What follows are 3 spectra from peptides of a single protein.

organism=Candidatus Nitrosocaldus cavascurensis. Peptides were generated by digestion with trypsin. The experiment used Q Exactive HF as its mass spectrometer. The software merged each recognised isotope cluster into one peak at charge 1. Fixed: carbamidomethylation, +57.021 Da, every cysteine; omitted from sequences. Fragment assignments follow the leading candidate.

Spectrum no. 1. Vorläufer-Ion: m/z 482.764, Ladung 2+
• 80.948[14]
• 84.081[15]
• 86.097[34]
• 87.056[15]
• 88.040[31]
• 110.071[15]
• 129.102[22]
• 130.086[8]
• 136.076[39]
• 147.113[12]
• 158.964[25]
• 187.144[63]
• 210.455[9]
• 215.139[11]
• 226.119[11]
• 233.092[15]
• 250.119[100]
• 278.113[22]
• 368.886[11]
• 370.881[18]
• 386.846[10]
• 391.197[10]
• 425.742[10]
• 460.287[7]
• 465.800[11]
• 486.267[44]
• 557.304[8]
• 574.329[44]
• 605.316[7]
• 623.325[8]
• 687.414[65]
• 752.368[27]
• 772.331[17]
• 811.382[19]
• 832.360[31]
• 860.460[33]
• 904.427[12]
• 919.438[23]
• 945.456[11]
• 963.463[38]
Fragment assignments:
ion	m/z
y1	147.113
y4	460.287
y5	574.329
y6	687.414
y7++	425.742
b2	278.113
b3	391.197
y1-H2O	129.102
y1-NH3	130.086
y5-NH3	557.304
a1	87.056
a2	250.119
immonium K-NH3	84.081
immonium L/I	86.097
immonium Y	136.076
Proposed sequence: NYLNANKK (prob. 0.99)

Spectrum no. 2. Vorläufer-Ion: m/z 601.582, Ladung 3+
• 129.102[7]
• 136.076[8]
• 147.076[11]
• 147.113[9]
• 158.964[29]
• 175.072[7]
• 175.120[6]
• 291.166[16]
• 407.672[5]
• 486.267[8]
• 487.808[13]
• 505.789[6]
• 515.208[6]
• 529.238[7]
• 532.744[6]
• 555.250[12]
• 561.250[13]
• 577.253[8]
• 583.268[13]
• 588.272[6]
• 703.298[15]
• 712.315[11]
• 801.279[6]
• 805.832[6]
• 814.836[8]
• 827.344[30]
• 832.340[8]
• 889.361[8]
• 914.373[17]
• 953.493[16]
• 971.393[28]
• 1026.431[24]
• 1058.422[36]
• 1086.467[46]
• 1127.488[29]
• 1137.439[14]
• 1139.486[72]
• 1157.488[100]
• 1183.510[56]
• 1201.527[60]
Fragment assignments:
ion	m/z
y1	147.113
y3	291.166
y5	583.268
y6	712.315
y7	827.344
y8	914.373
y9	971.393
y14++	814.836
b2	175.072
b5	588.272
b6	703.298
b7	832.340
b8	889.361
y1-H2O	129.102
y14-H2O++	805.832
b7-H2O++	407.672
a2	147.076
int(ERQD)	529.238
immonium Y	136.076
Proposed sequence: SSERQDEGSDEYEGSK (prob. 0.99)

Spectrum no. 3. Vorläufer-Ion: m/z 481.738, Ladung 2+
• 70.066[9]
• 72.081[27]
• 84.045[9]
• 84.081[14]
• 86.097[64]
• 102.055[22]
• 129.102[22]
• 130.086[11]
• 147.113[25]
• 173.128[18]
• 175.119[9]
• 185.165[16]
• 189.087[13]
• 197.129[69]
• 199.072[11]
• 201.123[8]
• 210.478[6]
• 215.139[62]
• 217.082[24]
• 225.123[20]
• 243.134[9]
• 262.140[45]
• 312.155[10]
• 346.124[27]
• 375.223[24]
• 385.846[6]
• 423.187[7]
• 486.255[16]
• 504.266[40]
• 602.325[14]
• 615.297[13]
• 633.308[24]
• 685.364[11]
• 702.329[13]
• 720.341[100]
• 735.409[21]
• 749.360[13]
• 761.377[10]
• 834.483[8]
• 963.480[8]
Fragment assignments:
ion	m/z
y1	147.113
y2	262.140
y3	375.223
y4	504.266
y5	633.308
y6	720.341
b2	243.134
y1-H2O	129.102
y1-NH3	130.086
y4-H2O	486.255
y5-H2O	615.297
y6-H2O	702.329
b2-H2O	225.123
b3-H2O	312.155
a1	102.055
a2	215.139
int(LS-CO)	173.128
int(SE-CO)	189.087
int(SE-H2O)	199.072
int(LS)	201.123
int(SE)	217.082
int(SEE)	346.124
immonium E-H2O	84.045
immonium K-NH3	84.081
immonium L/I	86.097
Proposed sequence: ELSEEIDK (prob. 0.99)

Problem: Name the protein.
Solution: TPR repeat protein (NCAV_0407, A0A2K5APM4).

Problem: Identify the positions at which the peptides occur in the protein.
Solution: SSERQDEGSDEYEGSK (16-31), ELSEEIDK (302-309), NYLNANKK (365-372).

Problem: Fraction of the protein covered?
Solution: Of the 394 residues in the protein, the peptides cover 32, or 8%.